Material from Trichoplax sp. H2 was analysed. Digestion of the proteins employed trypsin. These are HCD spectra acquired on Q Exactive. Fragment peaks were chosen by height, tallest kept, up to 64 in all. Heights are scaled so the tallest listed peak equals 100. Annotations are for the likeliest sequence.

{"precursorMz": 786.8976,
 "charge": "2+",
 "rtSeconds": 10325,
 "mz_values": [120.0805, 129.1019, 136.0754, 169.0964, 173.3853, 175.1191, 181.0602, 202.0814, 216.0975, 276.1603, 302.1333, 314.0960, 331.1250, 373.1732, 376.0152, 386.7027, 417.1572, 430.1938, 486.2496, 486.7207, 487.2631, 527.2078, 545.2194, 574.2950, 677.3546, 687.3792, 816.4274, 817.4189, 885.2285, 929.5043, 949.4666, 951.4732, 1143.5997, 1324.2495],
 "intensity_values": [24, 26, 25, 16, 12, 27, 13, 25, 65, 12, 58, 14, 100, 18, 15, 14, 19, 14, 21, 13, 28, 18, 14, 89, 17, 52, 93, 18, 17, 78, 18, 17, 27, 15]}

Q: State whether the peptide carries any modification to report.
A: No, none to report.

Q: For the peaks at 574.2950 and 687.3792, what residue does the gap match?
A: The spacing comes out at 113.0842. That corresponds to leucine or isoleucine (L/I), residue mass 113.0841.

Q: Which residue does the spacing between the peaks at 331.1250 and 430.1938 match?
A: The observed gap, 99.0688, agrees with the residue mass of valine (V), 99.0684.

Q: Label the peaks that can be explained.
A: b3+ = 331.1250; y7+ = 816.4274; y5+ = 574.2950; y8+ = 929.5043; b2+ = 216.0975; y6+ = 687.3792; y4+ = 487.2631; y1+ = 175.1191; y10+ = 1143.5997; b5-H2O+ = 527.2078; b5+ = 545.2194; b3-NH3+ = 314.0960; b4+ = 430.1938

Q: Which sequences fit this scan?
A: SQDVDVIEISPSQR 0.99

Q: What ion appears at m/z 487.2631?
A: m/z 487.2631 = y4+; the last 4 residues (PSQR), charge 1+.